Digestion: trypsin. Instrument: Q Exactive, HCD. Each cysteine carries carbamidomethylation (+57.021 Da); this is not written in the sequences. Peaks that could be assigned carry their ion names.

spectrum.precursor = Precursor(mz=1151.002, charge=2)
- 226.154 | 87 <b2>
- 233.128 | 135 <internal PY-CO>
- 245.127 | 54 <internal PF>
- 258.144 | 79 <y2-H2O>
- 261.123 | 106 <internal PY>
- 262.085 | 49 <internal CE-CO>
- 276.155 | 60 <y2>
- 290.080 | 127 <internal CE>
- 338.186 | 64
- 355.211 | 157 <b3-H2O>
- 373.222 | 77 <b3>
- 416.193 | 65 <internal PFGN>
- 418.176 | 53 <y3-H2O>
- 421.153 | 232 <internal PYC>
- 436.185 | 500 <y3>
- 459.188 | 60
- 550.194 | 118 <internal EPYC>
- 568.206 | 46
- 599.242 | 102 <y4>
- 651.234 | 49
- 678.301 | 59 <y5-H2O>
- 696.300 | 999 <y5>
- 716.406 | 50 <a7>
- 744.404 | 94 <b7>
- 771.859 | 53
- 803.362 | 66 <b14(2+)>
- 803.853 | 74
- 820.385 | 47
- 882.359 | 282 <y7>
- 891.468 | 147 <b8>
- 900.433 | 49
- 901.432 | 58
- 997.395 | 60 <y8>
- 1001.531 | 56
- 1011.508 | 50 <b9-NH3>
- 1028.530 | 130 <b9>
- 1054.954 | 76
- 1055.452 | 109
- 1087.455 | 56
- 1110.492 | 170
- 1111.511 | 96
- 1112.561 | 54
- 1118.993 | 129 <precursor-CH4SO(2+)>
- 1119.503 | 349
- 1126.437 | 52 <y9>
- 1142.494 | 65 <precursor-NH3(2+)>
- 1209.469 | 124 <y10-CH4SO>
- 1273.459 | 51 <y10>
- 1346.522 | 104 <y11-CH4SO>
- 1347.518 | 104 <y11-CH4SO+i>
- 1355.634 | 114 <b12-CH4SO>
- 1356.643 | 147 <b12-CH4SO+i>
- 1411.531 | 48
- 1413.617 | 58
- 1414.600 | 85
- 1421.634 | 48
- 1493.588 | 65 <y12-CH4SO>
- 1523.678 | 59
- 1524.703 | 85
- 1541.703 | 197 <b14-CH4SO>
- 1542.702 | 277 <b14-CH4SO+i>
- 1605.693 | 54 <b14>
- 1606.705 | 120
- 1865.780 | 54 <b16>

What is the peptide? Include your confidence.
1. KPFGNSLFHM(ox)EDGEPYCEK (prob. 99%)

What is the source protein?
LIM domain binding 3 (LDB3, A0A8D1NJ73), residues 697 to 715; the same sequence is also encoded elsewhere (other genes: 5).

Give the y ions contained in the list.
y2, y3, y4, y5, y7, y8, y9 and y10.

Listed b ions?
b2, b3, b7, b8, b9, b14 and b16.